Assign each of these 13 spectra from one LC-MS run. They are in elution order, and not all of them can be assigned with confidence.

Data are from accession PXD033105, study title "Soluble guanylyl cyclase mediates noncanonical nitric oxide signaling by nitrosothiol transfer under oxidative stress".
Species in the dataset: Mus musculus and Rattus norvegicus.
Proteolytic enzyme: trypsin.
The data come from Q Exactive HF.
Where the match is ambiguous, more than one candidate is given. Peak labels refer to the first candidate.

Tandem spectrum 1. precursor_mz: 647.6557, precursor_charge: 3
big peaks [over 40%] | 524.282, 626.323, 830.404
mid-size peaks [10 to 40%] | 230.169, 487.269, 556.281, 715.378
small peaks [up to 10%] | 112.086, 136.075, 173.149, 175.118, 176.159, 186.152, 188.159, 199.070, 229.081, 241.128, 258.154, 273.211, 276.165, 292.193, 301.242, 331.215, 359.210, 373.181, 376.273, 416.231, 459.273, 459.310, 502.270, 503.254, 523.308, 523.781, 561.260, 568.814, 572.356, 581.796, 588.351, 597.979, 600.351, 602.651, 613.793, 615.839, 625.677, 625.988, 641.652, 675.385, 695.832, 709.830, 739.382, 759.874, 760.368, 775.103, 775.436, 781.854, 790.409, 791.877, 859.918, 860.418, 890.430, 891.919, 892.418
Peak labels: y1 +K(tmt) = 376.273, y2 +M(ox) = 523.308, y4 +SE = 739.382, y7++ +TRD = 556.281, y8++ +D = 613.793, y12++ = 791.877, b1 +(tmt)-E = 359.210, b2 +G = 416.231, b3 +A = 487.269, b4 +L = 600.351, b5 +D = 715.378, b6 +D = 830.404, b11++ = 709.830, y2-CH4SO = 459.310, y3-CH4SO = 588.351, y4-CH4SO = 675.385, y5-CH4SO = 790.409, y7-CH4SO++ = 524.282, y8-CH4SO++ = 581.796, y12-CH4SO++ = 759.874, a1 = 331.215, a3 = 459.273, a4 = 572.356, p-CH4SO+++ = 626.323, p-H2O+++ = 641.652, internal-DTR = 373.181, R-NH3 immonium = 112.086, tag ion = 230.169
Proposed sequence: (tmt)-EGALDDTRDSEM(ox)K(tmt) [99%]
Chemical formula: C73[13C]8H135N19[15N]2O31S; Error: -5.7 ppm; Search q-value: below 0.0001; Residues the ladder does not order: T7-D9, S10-E11

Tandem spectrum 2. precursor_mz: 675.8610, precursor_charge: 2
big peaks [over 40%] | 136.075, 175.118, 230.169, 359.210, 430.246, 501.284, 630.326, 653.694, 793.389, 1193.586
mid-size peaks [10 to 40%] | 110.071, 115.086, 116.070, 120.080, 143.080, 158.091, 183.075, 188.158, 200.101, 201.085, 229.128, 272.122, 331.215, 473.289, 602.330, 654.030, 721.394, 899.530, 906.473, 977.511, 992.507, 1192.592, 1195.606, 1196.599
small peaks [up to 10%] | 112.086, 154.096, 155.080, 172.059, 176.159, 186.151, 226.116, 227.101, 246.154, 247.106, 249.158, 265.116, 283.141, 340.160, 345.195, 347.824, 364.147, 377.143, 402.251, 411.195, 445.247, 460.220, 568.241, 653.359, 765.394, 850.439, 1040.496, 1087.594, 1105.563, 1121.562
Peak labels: y1 +R = 175.118, y2 +A = 246.154, y4 +AQ = 445.247, y6 +YI = 721.394, y7 +E = 850.439, y9 +AA = 992.507, b1 +(tmt)-E = 359.210, b2 +A = 430.246, b3 +A = 501.284, b4 +E = 630.326, b5 +Y = 793.389, b6 +I = 906.473, b7 +A = 977.511, b8 +Q = 1105.563, y1-NH3 = 158.091, y2-NH3 = 229.128, a1 = 331.215, a2 = 402.251, a3 = 473.289, a4 = 602.330, a5 = 765.394, internal-AA-CO = 115.086, internal-AA = 143.080, internal-AE-H2O = 183.075, internal-AQ = 200.101, internal-AE = 201.085, internal-AAE = 272.122, internal-AEY = 364.147, R-NH3 immonium = 112.086, Y immonium = 136.075, tag ion = 230.169
Proposed sequence: (tmt)-EAAEYIAQAR [99%]
Chemical formula: C56[13C]4H96N15[15N]O19; Error: -5.0 ppm; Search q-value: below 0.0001; Residues the ladder does not order: none

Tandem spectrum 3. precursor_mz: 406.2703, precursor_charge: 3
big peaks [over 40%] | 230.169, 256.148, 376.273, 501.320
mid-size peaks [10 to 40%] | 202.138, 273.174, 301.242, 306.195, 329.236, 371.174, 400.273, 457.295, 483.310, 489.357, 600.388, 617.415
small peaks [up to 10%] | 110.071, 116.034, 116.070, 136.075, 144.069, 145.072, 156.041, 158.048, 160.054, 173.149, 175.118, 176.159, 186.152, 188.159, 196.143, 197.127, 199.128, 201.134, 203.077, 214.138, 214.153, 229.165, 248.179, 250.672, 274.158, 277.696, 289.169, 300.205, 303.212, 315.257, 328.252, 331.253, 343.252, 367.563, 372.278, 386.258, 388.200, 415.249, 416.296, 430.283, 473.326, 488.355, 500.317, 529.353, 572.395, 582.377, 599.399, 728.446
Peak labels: y1 +K(tmt) = 376.273, y2 +I = 489.357, y3 +Q = 617.415, b1 +(tmt)-V = 329.236, b2 +A = 400.273, b3 +T = 501.320, b4 +V = 600.388, b5 +Q = 728.446, b3-H2O = 483.310, b4-H2O = 582.377, a1 = 301.242, a2 = 372.278, a3 = 473.326, a4 = 572.395, tag ion = 230.169
Proposed sequence: (tmt)-VATVQIK(tmt) [98%]
Chemical formula: C50[13C]8H103N11[15N]2O14; Error: -5.4 ppm; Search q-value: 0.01; Residues the ladder does not order: none

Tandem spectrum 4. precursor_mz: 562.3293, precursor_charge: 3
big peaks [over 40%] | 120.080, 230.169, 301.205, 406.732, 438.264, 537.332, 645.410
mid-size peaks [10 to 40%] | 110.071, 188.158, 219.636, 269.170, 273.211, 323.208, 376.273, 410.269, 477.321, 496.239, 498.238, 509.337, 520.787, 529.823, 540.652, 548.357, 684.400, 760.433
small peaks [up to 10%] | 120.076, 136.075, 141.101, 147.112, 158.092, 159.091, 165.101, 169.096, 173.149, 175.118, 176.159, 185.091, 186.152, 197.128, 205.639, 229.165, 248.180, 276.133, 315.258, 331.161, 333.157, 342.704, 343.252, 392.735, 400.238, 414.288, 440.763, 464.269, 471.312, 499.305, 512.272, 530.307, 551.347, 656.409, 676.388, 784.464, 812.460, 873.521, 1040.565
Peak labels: y1 +K(tmt) = 376.273, y2 +T = 477.321, y3 +A = 548.357, y4 +P = 645.410, y4++ = 323.208, y5 +D = 760.433, y6 +I = 873.521, b1 +(tmt)-A = 301.205, b2 +H = 438.264, b2++ = 219.636, b3 +V = 537.332, b3++ = 269.170, b4 +F = 684.400, b4++ = 342.704, b5 +Q = 812.460, b5++ = 406.732, b7 +ID = 1040.565, b7++ = 520.787, b7-NH3++ = 512.272, a1 = 273.211, a2 = 410.269, a3 = 509.337, a4 = 656.409, a5 = 784.464, internal-PA-CO = 141.101, internal-PA = 169.096, internal-FQ = 276.133, H immonium = 110.071, F immonium = 120.080, tag ion = 230.169
Proposed sequence: (tmt)-AHVFQIDPATK(tmt) [99%]
Chemical formula: C72[13C]8H127N17[15N]2O20; Error: -3.2 ppm; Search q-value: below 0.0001; Residues the ladder does not order: none

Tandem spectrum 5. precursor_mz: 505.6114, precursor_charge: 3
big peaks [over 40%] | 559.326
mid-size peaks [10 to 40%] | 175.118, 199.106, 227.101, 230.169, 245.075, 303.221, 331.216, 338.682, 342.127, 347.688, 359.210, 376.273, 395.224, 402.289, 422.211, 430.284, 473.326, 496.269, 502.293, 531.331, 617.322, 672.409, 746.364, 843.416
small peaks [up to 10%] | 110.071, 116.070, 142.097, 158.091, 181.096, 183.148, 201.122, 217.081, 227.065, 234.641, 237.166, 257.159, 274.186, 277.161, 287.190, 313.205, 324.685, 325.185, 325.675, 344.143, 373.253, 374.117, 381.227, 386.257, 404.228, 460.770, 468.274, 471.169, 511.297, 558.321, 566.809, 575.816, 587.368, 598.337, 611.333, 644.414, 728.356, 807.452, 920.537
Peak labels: y1 +R = 175.118, y2 +V = 274.186, y3 +V = 373.253, y4 +E = 502.293, y5 +D = 617.322, y6 +E = 746.364, y7 +P = 843.416, y7++ = 422.211, b1 +(tmt)-T = 331.216, b2 +V = 430.284, b3 +E = 559.326, b4 +I = 672.409, y1-NH3 = 158.091, y2-NH3 = 257.159, y6-H2O = 728.356, a1 = 303.221, a2 = 402.289, a3 = 531.331, a4 = 644.414, internal-PE-CO = 199.106, internal-ED-CO = 217.081, internal-ED-H2O = 227.065, internal-PE = 227.101, internal-ED = 245.075, internal-PED = 342.127, internal-DEV = 344.143, internal-EDE = 374.117, internal-PEDE = 471.169, tag ion = 230.169
Proposed sequence: (tmt)-TVEIPEDEVVR [99%]
Chemical formula: C63[13C]4H112N15[15N]O23; Error: -4.4 ppm; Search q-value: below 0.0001; Residues the ladder does not order: none

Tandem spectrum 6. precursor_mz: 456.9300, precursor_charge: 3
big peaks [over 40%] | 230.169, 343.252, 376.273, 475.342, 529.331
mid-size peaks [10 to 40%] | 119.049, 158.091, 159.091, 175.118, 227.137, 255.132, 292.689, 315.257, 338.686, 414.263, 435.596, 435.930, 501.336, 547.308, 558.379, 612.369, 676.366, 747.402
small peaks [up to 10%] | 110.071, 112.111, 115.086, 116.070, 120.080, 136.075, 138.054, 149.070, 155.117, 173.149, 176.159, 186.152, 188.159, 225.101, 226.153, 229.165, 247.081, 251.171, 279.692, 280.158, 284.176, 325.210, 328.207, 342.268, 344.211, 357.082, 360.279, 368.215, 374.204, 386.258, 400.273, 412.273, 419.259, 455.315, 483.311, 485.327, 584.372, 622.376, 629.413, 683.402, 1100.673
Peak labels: y1 +K(tmt) = 376.273, y2 +V = 475.342, y3 +M(ox) = 622.376, b1 +(tmt)-I = 343.252, b2 +W = 529.331, b3 +M(ox) = 676.366, b4 +A = 747.402, y3-CH4SO = 558.379, y4-CH4SO = 629.413, b3-CH4SO = 612.369, b4-CH4SO = 683.402, a1 = 315.257, a2 = 501.336, p-CH4SO+++ = 435.596, W immonium = 159.091, tag ion = 230.169, p-CH4SO+++ 13C = 435.930
Proposed sequence: (tmt)-IWM(ox)AM(ox)VK(tmt) [99%]
Chemical formula: C57[13C]8H107N11[15N]2O14S2; Error: -2.1 ppm; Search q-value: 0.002; Residues the ladder does not order: none

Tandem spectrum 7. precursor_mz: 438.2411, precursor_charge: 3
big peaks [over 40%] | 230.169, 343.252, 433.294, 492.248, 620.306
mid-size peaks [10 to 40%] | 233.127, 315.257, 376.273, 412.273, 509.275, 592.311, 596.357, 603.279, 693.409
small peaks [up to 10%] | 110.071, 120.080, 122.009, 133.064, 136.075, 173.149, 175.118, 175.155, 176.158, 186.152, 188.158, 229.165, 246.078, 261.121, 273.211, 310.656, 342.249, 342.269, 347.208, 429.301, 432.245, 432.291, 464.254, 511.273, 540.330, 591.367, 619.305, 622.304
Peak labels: y1 +K(tmt) = 376.273, y2 +G = 433.294, y3 +Y = 596.357, y4 +P = 693.409, y4++ = 347.208, b1 +(tmt)-L = 343.252, b2 +C(mmts) = 492.248, b3 +Q = 620.306, b3-NH3 = 603.279, a1 = 315.257, a2 = 464.254, a3 = 592.311, internal-PY-CO = 233.127, internal-PY = 261.121, Y immonium = 136.075, tag ion = 230.169
Proposed sequence: (tmt)-LC(mmts)QPYGK(tmt) [99%]
Chemical formula: C53[13C]8H99N11[15N]2O14S2; Error: -5.3 ppm; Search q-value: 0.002; Residues the ladder does not order: none

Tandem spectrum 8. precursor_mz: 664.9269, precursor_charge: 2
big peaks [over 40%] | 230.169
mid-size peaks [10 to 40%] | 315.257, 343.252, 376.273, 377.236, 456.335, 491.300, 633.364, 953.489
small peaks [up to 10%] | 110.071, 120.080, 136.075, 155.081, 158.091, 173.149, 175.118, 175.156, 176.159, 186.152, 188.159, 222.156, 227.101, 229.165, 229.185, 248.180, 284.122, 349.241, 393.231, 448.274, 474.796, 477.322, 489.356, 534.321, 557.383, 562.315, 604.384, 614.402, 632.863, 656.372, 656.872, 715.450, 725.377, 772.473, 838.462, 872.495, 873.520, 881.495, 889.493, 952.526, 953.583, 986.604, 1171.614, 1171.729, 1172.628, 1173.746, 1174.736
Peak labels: y1 +K(tmt) = 376.273, y2 +I = 489.356, y4 +PE = 715.450, y5 +G = 772.473, y6 +T = 873.520, y7 +I = 986.604, b1 +(tmt)-I = 343.252, b2 +I = 456.335, b3 +T = 557.383, b4 +G = 614.402, b7 +PEI = 953.583, a1 = 315.257, internal-GPE = 284.122, tag ion = 230.169
Proposed sequence: (tmt)-IITGPEIK(tmt) [99%]
Chemical formula: C56[13C]8H111N11[15N]2O16; Error: -6.6 ppm; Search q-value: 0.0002; Residues the ladder does not order: P5-E6
Probably co-isolated: (tmt)-FANYIDK(tmt)/2 at m/z 664.88, with b2 = 448.274, y2 = 491.300, b3 = 562.315, y3 = 604.384, b4 = 725.377, b5 = 838.462, y6 = 952.526, b6 = 953.489

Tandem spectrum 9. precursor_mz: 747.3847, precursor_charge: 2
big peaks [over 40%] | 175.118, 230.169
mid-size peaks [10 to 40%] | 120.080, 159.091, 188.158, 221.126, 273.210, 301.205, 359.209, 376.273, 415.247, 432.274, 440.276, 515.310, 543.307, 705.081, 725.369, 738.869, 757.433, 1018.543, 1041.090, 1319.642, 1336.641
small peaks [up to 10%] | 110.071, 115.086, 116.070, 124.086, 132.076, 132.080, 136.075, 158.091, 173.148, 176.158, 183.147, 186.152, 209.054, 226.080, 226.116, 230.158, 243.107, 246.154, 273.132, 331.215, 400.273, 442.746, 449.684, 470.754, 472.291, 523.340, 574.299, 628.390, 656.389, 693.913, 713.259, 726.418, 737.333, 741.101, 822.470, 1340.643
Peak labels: y1 +R = 175.118, y5 = 737.333, b1 +(tmt)-A = 301.205, b2 +N = 415.247, b3 +Q = 543.307, b4 +I = 656.389, b5 +T = 757.433, b7 +FN = 1018.543, b9 +WD = 1319.642, y1-NH3 = 158.091, a1 = 273.210, a3 = 515.310, a4 = 628.390, p-NH3++ = 738.869, F immonium = 120.080, W immonium = 159.091, tag ion = 230.169
Proposed sequence: (tmt)-ANQITFNWDR [99%]
Chemical formula: C64[13C]4H101N18[15N]O19; Error: -5.2 ppm; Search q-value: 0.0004; Residues the ladder does not order: F6-N7, W8-D9

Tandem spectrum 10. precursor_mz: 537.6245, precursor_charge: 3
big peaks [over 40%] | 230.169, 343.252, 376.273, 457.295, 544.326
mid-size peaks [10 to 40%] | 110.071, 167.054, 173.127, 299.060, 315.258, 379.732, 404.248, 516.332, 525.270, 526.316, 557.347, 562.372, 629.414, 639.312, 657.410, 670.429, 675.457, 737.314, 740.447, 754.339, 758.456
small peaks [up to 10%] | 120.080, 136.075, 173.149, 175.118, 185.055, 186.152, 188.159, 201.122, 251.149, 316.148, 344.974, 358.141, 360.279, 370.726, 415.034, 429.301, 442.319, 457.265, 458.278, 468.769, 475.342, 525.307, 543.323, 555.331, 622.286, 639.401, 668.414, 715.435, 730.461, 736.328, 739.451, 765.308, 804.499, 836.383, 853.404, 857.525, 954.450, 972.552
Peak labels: y1 +K(tmt) = 376.273, y2 +C(mmts) = 525.270, y3 +N = 639.312, y4 +D = 754.339, y5 +V = 853.404, y6 +T = 954.450, b1 +(tmt)-I = 343.252, b2 +N = 457.295, b3 +S = 544.326, b4 +I = 657.410, b5 +T = 758.456, b6 +V = 857.525, b7 +D = 972.552, y3-NH3 = 622.286, y4-H2O = 736.328, y4-NH3 = 737.314, y5-NH3 = 836.383, b3-H2O = 526.316, b4-H2O = 639.401, b5-H2O = 740.447, a1 = 315.258, a2 = 429.301, a3 = 516.332, a4 = 629.414, a5 = 730.461, internal-SI-CO = 173.127, internal-SI = 201.122, internal-TVD = 316.148, tag ion = 230.169
Proposed sequence: (tmt)-INSITVDNC(mmts)K(tmt) [99%]
Chemical formula: C62[13C]8H121N15[15N]2O21S2; Error: -3.5 ppm; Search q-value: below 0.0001; Residues the ladder does not order: none

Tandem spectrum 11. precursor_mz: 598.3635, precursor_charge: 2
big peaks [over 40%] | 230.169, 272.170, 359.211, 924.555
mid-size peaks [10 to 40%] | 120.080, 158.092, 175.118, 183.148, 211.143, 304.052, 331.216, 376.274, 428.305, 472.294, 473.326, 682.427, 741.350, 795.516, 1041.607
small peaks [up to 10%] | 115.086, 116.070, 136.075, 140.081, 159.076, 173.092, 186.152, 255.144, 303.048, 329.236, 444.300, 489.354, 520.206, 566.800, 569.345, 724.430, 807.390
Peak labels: y1 +R = 175.118, y2 +P = 272.170, y6 = 724.430, b1 +(tmt)-E = 359.211, b2 +I = 472.294, b3 +P = 569.345, b4 +L = 682.427, b5 +L = 795.516, b6 +E = 924.555, y1-NH3 = 158.092, y2-NH3 = 255.144, a1 = 331.216, a2 = 444.300, internal-IP-CO = 183.148, internal-IP = 211.143, tag ion = 230.169
Proposed sequence: (tmt)-EIPLLEPR [99%]
Chemical formula: C52[13C]4H95N12[15N]O15; Error: -4.2 ppm; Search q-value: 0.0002; Residues the ladder does not order: none

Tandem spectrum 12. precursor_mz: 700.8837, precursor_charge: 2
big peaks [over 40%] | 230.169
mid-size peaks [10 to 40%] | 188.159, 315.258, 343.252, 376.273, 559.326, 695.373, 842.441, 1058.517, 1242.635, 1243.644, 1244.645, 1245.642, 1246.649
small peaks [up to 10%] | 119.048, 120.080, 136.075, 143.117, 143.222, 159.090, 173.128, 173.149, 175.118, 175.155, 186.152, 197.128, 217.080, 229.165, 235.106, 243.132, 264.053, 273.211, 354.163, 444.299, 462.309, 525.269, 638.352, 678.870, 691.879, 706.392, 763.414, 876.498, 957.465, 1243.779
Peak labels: y1 +K(tmt) = 376.273, y2 +C(mmts) = 525.269, y3 +L = 638.352, y4 +G = 695.373, y5 +F = 842.441, y6 +D = 957.465, y7 +T = 1058.517, b1 +(tmt)-I = 343.252, b2 +T = 444.299, b3 +D = 559.326, b4 +F = 706.392, b5 +G = 763.414, b6 +L = 876.498, a1 = 315.258, p-H2O++ = 691.879, internal-TD = 217.080, F immonium = 120.080, tag ion = 230.169
Proposed sequence: (tmt)-ITDFGLC(mmts)K(tmt) [70%]; else (tmt)-LTDFGLC(mmts)K(tmt) [30%]

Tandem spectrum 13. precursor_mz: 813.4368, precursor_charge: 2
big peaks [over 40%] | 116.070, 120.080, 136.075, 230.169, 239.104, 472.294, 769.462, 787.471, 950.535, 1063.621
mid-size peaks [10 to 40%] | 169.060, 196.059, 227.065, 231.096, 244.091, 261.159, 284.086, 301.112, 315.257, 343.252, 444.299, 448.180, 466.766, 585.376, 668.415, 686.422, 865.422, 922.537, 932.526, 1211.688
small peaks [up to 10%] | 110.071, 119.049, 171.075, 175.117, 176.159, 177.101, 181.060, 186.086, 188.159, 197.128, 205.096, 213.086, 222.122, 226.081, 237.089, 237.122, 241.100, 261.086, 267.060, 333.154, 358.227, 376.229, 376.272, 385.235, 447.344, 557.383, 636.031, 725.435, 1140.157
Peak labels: y1 +P = 116.070, y2 +D = 231.096, b1 +(tmt)-L = 343.252, b2 +E = 472.294, b3 +L = 585.376, b4 +T = 686.422, b5 +T = 787.471, b6 +Y = 950.535, b7 +L = 1063.621, y2-H2O = 213.086, b4-H2O = 668.415, b5-H2O = 769.462, b6-H2O = 932.526, a1 = 315.257, a2 = 444.299, a3 = 557.383, a6 = 922.537, internal-FG-CO = 177.101, internal-GQ = 186.086, internal-FG = 205.096, internal-QD = 244.091, internal-LF = 261.159, internal-GQD = 301.112, internal-FGQ = 333.154, internal-FGQD = 448.180, F immonium = 120.080, Y immonium = 136.075, tag ion = 230.169
Proposed sequence: (tmt)-LELTTYLFGQDP [90%]
Chemical formula: C73[13C]4H117N14[15N]O23; Error: +2.4 ppm; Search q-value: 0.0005; Residues the ladder does not order: F8-Q10